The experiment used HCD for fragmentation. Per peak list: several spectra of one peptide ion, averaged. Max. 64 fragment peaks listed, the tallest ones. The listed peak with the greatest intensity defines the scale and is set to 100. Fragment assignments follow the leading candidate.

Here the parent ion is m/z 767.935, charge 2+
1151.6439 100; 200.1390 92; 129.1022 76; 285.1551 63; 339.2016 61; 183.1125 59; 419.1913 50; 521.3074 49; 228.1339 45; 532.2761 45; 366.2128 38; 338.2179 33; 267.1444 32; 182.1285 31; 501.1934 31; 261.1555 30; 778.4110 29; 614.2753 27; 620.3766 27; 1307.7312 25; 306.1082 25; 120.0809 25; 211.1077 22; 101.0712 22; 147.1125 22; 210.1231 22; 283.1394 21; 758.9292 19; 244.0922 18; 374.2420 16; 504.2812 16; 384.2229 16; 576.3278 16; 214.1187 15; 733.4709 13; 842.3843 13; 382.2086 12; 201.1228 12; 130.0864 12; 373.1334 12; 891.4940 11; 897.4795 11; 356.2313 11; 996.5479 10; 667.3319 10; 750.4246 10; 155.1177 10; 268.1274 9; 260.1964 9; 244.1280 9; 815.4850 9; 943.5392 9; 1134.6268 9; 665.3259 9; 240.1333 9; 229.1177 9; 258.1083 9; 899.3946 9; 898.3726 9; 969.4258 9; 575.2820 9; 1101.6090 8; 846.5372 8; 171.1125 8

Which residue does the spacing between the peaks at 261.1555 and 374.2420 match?
The gap amounts to 113.0865; the matching residue is leucine or isoleucine (L/I) at residue mass 113.0841.

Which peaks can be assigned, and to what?
147.1125 y1 +K
261.1555 y2 +N
374.2420 y3 +L
521.3074 y4 +F
620.3766 y5 +V
846.5372 y7 +II
1151.6439 y9 +PY[+44.9851]
576.3278 y9^2
1307.7312 y11 +GV
228.1339 b2 +QV
285.1551 b3 +G
384.2229 b4 +V
129.1022 y1-18
130.0864 y1-17
244.1280 y2-17
356.2313 y3-18
504.2812 y4-17
1134.6268 y9-17
210.1231 b2-18
211.1077 b2-17
267.1444 b3-18
268.1274 b3-17
366.2128 b4-18
897.4795 b8-18
996.5479 b9-18
101.0712 a1
200.1390 a2
758.9292 prec-18^2
306.1082 int PY[+44.9851]
419.1913 int PY[+44.9851]I
532.2761 int PY[+44.9851]II
778.4110 int PY[+44.9851]IIVF
120.0809 imm(F)

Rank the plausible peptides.
QVGVPY[+44.9851]IIVFLNK - very high

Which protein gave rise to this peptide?
Elongation factor Tu 2 (tufB, P0CE48), residues 125 to 137 (not unique: other genes encoding it, 1).

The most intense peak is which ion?
What appears at m/z 1151.6439 is y9, namely the last 9 residues (PYIIVFLNK), charge 1+.

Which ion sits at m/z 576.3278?
The peak at m/z 576.3278 belongs to y9^2, i.e. the last 9 residues (PYIIVFLNK), charge 2+.